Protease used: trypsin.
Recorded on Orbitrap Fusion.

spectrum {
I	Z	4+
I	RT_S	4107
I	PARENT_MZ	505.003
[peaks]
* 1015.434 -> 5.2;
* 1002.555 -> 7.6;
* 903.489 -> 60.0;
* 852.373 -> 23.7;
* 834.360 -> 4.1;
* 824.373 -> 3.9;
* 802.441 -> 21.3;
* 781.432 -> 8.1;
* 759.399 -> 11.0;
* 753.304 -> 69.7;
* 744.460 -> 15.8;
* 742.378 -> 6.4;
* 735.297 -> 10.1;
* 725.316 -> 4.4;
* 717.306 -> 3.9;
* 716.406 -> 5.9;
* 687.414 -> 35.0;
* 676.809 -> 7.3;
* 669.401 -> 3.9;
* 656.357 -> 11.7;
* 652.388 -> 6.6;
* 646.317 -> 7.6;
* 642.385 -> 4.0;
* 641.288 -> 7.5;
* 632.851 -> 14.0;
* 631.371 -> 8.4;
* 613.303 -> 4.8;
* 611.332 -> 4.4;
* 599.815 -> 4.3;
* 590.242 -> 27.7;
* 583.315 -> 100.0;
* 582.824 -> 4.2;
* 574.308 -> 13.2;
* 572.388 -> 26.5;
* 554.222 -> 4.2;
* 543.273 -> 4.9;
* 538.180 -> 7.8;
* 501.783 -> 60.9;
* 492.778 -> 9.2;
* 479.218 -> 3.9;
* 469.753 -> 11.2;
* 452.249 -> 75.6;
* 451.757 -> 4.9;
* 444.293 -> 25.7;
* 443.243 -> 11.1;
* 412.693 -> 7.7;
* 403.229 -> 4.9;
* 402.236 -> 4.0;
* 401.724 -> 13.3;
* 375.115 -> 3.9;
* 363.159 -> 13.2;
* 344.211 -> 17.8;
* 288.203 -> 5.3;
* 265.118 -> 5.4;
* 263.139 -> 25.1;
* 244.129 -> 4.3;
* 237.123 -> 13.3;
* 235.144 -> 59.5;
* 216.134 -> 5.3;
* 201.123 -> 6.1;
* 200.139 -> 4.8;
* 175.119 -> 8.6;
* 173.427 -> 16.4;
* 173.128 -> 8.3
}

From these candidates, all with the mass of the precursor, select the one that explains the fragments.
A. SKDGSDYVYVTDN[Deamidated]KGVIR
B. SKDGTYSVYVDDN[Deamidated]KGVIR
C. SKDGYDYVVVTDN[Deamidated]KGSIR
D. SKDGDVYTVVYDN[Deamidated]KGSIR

Option: A; peptide: SKDGSDYVYVTDN[Deamidated]KGVIR. Matched b and y ion counts: 19 for A, 9 for B, 3 for C and 3 for D.

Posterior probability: 99%
Fragment annotation: int. VT-CO 173.128, y(1) 175.119, int. VT 201.123, b(2) 216.134, int. YV-CO 235.144, int. KD 244.129, int. YV 263.139, y(2) 288.203, y(6)²⁺ 344.211, int. DGSD 375.115, y(7)²⁺ 401.724, y(8)-H2O²⁺ 443.243, y(4) 444.293, y(8)²⁺ 452.249, y(9)-H2O²⁺ 492.778, y(9)²⁺ 501.783, y(5) 572.388, y(10)-H2O²⁺ 574.308, y(10)²⁺ 583.315, b(6) 590.242, y(11)²⁺ 632.851, y(6) 687.414, b(7)-H2O 735.297, b(7) 753.304, y(7) 802.441, a(8) 824.373, b(8)-H2O 834.360, b(8) 852.373, y(8) 903.489, y(9) 1002.555, b(9) 1015.434